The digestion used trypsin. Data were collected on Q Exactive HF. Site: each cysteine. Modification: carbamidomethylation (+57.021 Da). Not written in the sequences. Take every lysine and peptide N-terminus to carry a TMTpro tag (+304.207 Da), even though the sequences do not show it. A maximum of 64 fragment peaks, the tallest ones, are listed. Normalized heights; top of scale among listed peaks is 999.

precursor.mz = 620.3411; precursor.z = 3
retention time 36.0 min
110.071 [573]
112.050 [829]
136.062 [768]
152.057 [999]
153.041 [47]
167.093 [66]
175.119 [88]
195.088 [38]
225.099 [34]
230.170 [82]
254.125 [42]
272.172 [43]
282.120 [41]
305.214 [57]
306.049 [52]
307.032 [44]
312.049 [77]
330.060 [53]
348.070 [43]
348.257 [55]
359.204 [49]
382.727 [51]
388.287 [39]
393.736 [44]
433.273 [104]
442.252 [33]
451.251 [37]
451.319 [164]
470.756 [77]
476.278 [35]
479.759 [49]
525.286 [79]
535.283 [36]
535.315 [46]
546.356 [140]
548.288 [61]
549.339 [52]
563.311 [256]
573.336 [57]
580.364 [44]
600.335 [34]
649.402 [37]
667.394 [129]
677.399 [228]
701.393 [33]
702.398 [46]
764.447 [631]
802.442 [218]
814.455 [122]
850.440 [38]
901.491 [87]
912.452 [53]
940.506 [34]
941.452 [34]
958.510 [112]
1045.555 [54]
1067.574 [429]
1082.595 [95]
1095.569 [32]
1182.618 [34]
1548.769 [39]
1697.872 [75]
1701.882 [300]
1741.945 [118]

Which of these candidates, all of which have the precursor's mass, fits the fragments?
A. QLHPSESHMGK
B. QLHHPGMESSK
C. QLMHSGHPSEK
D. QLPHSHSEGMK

It is C, QLMHSGHPSEK.

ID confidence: 0.99
Assignments: immonium H = 110.07, HSG internal = 282.12, cleaved tag = 305.21, y4++ = 382.73, b1 = 433.27, y5-H2O++ = 442.25, b5++ = 451.25, y1 = 451.32, b6-H2O++ = 470.76, b6++ = 479.76, b2 = 546.36, b7++ = 548.29, y2 = 580.36, a3 = 649.40, y3 = 667.39, b3 = 677.40, y4 = 764.45, b4 = 814.46, b5 = 901.49, b6-H2O = 940.51, b6 = 958.51, y7 = 1045.56, a7 = 1067.57, b7 = 1095.57, y8 = 1182.62